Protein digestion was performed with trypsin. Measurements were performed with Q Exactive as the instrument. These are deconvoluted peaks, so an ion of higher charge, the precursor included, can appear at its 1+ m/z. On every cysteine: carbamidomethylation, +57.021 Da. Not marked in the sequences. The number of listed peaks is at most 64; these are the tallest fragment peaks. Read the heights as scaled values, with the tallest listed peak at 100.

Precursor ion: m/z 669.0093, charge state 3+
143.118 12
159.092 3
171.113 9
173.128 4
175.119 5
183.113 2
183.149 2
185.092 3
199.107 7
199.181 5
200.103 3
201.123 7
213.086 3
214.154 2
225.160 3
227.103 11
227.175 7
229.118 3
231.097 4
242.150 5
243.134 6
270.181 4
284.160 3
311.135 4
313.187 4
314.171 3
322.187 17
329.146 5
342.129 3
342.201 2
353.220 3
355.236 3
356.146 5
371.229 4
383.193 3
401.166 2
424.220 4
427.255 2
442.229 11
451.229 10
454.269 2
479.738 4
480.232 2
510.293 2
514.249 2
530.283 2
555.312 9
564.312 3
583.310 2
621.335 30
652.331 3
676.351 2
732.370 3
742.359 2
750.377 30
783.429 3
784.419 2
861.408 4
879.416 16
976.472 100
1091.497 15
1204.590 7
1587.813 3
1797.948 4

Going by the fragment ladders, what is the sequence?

Precursor (3+) at m/z 669.0093: neutral mass 2004.006 Da.

The y series goes from the C-terminus, and its starting value is water plus a proton (19.018):
y1 175.119: +156.101 = R
y2 322.187: +147.068 = F
y3 451.229: +129.042 = E
y4 564.312: +113.083 = L/I
y5 621.335: +57.023 = G
y6 750.377: +129.042 = E
y7 879.416: +129.039 = E
y8 976.472: +97.056 = P
y9 1091.497: +115.025 = D
y10 1204.590: +113.093 = L/I
The gap from the last y ion to the whole peptide (MH+) is 800.42, which corresponds to a gap that this step does not resolve

b series, N-terminal end first, starting from the mass of a proton (1.007):
b2 171.113: +170.106 = a gap that fits A + V, or G + L/I (order open)
b3 270.181: +99.068 = V
b4 371.229: +101.048 = T

Joining the ladders at b 371.229 and y 1204.590: 430.20 = a gap that this step does not resolve

Sequence with mass gaps: [170.106 Da]VT[430.20 Da]LDPEEGLEFR. I and L are not distinguished.

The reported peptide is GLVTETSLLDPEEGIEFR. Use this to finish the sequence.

170.106: GL, 170.106 by calculation
430.20: ETSL, 430.206 by calculation
Total: 2004.005 Da calculated, 2004.006 Da from the precursor.

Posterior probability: 99%
Ions assigned:
143.12 a2
171.11 b2
173.13 internal VT-CO
175.12 y1
183.11 internal VT-H2O
185.09 internal DP-CO
199.11 internal PE-CO
199.18 internal LL-CO
201.12 internal VT
213.09 internal DP
227.10 internal PE
227.18 internal LL
229.12 internal LD
231.10 internal TE
243.13 internal IE
270.18 b3
322.19 y2
342.13 internal DPE
342.20 internal LLD
353.22 b4-H2O
356.15 internal PEE
371.23 b4
451.23 y3
479.74 y8-H2O 2+
480.23 y8-NH3 2+
564.31 y4
583.31 b6-H2O
621.34 y5
732.37 y6-H2O
750.38 y6
783.43 b8-H2O
861.41 y7-H2O
879.42 y7
976.47 y8
1091.50 y9
1204.59 y10